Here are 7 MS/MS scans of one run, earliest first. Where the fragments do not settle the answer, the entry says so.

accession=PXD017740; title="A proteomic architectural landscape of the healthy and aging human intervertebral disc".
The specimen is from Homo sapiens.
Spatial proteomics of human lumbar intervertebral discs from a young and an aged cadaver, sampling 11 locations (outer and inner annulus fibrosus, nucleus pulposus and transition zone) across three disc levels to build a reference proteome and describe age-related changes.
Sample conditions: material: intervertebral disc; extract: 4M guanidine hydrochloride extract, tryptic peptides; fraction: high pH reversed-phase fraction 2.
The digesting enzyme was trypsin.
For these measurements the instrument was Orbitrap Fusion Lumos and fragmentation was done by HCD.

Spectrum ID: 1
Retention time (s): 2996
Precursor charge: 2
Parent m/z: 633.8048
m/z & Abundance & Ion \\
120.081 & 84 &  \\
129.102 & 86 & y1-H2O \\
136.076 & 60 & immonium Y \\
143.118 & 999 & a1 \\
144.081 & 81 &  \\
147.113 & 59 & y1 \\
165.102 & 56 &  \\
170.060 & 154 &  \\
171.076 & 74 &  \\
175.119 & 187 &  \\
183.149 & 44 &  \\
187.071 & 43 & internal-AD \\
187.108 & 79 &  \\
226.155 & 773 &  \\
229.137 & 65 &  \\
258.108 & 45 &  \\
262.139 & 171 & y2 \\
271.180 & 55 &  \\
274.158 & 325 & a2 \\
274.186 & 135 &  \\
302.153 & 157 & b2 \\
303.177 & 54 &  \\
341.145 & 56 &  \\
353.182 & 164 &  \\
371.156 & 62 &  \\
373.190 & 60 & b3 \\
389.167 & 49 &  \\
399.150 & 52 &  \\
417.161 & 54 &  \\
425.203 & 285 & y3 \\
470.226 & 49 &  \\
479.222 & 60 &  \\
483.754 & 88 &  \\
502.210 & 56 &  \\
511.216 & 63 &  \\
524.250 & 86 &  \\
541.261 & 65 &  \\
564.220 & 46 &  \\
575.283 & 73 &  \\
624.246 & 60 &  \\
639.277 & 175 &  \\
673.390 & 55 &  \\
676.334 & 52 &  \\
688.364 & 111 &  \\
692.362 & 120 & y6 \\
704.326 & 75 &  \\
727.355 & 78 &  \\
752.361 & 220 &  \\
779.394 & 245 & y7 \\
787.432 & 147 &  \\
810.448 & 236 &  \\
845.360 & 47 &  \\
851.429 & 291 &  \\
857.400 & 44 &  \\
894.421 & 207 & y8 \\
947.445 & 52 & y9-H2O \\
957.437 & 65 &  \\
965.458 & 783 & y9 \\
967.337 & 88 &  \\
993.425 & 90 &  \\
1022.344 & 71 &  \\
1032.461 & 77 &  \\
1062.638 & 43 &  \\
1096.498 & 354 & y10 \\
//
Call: (+57.02)-IMADSGPIYDK
Est. probability: 0.60
Lower-ranked matches: IM(+57.02)ADSGPIYDK, probability 0.10

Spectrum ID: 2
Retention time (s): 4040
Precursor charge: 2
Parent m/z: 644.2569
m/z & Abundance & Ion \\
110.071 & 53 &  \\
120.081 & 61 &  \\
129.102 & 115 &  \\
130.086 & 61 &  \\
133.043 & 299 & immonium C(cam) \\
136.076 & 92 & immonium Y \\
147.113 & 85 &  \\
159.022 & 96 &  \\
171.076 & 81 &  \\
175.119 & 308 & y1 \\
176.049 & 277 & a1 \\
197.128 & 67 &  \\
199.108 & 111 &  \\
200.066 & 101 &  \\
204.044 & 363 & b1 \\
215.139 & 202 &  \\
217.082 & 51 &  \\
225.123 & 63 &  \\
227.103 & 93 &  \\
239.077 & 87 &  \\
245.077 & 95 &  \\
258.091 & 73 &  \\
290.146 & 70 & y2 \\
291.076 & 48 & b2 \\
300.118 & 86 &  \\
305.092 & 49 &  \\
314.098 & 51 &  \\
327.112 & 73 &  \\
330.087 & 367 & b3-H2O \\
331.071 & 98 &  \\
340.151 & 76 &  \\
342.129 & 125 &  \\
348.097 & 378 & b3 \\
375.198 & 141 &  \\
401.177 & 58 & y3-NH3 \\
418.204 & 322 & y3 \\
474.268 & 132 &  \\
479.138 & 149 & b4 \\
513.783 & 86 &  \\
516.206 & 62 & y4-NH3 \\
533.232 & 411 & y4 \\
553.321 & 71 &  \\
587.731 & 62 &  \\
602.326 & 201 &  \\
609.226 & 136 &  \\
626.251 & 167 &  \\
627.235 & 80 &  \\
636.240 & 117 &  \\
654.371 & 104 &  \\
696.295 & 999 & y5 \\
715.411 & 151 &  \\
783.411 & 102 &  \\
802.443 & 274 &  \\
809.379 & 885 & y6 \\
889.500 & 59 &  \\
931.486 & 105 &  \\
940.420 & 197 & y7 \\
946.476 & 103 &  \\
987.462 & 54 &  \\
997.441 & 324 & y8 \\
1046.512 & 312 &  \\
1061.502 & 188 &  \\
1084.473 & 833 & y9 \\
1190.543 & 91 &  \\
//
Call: (+43.01)-C(+57.02)SGMLYDQDR
Est. probability: 0.90
Lower-ranked matches: nothing close
Taxon: Homo sapiens

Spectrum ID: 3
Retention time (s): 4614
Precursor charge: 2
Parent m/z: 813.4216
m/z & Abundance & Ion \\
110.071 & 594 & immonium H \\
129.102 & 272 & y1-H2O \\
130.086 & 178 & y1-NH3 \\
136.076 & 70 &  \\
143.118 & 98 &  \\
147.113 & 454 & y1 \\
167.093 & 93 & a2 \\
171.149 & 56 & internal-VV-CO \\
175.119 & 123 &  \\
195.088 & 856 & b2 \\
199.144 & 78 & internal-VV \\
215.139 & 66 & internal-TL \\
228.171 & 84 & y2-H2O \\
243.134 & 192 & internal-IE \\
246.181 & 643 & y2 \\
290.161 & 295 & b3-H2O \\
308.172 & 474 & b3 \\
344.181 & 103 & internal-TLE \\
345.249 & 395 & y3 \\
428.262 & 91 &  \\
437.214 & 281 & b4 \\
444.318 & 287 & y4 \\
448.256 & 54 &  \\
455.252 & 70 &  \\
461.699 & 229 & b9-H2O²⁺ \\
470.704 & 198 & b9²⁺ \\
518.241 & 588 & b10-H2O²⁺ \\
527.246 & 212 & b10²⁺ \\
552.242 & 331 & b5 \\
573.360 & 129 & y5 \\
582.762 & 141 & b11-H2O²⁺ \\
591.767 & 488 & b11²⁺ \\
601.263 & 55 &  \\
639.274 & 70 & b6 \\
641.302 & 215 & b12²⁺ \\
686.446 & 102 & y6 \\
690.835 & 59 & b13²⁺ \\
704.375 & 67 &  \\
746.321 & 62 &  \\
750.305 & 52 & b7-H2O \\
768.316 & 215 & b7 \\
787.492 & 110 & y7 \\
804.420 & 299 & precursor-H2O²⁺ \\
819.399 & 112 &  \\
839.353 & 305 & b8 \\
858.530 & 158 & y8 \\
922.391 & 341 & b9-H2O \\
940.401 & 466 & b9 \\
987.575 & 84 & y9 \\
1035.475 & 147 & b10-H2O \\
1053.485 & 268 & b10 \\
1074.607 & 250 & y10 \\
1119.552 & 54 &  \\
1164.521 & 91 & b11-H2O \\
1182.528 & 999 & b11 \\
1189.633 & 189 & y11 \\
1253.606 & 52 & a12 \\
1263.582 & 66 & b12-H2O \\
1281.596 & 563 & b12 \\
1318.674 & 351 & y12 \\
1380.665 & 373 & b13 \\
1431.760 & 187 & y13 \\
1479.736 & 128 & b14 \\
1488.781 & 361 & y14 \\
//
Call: HGIEDSEATLEVVVK
Est. probability: 0.99
Lower-ranked matches: nothing close
Taxon: Homo sapiens

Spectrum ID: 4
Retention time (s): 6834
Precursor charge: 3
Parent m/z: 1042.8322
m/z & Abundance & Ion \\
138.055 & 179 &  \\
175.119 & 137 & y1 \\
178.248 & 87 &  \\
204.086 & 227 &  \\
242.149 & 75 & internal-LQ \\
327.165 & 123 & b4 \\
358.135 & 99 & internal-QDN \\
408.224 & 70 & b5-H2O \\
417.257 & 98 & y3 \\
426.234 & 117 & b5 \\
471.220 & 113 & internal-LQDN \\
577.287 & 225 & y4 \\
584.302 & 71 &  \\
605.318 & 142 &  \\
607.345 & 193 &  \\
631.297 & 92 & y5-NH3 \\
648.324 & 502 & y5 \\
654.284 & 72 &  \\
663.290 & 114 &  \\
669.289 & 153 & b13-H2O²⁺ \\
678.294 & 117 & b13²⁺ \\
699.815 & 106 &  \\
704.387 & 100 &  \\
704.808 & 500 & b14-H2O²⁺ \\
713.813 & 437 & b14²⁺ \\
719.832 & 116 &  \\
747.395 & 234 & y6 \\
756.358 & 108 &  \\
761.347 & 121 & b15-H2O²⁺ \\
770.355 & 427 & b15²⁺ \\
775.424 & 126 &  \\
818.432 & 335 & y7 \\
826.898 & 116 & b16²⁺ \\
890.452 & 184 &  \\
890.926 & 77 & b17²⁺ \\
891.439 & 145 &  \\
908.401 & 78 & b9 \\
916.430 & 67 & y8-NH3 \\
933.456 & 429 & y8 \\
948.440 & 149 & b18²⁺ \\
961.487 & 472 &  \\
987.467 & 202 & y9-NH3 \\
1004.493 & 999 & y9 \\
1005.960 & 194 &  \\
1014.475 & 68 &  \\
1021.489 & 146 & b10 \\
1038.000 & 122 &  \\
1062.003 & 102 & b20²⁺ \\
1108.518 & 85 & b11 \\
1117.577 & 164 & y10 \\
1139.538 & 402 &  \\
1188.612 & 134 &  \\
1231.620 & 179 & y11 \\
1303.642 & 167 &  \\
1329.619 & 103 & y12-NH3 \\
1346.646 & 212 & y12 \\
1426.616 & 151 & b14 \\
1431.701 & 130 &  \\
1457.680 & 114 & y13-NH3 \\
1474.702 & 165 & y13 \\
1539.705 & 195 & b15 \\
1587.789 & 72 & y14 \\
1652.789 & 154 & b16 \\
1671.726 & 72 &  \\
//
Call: TPGAVNAC(+57.02)HLSC(+57.02)SALLQDNIADAVAC(+57.02)AK(+43.01)R
Est. probability: 0.90
Lower-ranked matches: nothing close
Taxon: Homo sapiens

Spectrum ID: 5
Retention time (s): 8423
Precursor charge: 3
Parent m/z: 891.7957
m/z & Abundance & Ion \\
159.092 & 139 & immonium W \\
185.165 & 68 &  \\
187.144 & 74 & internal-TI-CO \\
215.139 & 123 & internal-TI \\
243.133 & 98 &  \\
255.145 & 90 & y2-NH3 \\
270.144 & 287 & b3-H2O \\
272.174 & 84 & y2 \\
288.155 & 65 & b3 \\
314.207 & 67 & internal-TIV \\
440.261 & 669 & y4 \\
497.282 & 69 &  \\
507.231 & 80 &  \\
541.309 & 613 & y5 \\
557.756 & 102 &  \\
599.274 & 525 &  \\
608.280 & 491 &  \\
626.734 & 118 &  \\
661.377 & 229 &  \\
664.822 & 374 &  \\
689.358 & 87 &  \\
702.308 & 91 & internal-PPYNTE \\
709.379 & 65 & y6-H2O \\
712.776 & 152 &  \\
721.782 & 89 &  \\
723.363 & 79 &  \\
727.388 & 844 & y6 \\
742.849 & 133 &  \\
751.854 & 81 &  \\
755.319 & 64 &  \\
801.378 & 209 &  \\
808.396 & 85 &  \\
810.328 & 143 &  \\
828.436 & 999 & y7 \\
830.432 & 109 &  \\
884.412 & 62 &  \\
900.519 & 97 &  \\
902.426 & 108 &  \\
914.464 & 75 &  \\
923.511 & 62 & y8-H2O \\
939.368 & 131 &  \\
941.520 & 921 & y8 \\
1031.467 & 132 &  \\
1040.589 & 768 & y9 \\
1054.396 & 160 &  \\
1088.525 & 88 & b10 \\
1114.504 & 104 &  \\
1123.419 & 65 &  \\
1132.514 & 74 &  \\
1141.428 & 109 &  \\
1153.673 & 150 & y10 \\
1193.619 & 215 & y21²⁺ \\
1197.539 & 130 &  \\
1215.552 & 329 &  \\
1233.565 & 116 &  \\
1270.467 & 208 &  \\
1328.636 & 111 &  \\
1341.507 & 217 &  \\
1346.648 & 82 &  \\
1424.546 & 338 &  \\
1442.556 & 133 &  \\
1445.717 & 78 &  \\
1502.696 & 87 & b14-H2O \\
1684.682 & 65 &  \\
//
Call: SSIPPYNTEVTETTIVITWTPAPR
Est. probability: 0.90
Lower-ranked matches: nothing close
Taxon: Homo sapiens

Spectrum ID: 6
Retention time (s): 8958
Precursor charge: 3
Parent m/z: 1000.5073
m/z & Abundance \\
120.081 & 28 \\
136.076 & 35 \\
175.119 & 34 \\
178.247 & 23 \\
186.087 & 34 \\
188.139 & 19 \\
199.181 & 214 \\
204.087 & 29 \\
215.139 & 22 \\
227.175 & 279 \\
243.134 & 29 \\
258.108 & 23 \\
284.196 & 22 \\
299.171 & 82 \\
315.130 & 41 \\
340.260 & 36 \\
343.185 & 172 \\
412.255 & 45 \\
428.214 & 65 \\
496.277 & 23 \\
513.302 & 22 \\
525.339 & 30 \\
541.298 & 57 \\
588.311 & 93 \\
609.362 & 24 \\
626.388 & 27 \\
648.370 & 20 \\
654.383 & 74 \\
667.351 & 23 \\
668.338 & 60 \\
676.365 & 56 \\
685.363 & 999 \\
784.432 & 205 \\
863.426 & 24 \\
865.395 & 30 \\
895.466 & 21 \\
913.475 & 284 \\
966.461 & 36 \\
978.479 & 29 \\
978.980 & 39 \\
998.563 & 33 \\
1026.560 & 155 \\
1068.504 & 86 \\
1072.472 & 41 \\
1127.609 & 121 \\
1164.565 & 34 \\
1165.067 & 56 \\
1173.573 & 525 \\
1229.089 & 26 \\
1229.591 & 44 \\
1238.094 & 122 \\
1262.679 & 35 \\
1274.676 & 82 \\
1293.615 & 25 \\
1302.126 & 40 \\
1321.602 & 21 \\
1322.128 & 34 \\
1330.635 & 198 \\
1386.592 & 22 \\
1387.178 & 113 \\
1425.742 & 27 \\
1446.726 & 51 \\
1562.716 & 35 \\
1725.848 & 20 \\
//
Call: unassigned

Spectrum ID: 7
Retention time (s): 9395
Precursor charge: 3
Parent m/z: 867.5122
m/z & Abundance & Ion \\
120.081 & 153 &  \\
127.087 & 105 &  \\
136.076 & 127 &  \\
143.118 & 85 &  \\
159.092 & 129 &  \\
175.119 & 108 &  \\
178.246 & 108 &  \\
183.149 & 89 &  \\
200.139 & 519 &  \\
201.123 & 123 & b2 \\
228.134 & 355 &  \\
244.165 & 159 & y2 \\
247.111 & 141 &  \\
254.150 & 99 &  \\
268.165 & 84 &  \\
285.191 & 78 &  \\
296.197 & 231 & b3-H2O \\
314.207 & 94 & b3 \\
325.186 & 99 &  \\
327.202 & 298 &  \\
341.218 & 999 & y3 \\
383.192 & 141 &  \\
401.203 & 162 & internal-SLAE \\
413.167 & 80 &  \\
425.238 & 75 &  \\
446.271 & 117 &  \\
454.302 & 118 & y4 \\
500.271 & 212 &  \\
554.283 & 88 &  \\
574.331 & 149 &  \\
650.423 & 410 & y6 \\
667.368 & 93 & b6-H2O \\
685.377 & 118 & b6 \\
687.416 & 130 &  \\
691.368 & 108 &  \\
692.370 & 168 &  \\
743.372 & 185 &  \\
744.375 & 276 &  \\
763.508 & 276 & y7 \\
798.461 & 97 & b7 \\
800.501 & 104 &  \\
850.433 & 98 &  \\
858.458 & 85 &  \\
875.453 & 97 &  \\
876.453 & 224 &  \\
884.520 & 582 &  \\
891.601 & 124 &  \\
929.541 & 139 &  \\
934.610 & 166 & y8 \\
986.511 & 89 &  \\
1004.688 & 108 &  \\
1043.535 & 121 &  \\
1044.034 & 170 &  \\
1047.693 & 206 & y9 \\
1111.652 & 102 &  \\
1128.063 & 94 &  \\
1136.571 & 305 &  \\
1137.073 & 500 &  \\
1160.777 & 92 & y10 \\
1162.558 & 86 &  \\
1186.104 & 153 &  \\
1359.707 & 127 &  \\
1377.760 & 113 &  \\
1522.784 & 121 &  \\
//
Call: LSLLEELSLAENQLLK(+43.01)LPVLPPK
Est. probability: 0.90
Lower-ranked matches: nothing close
Taxon: Homo sapiens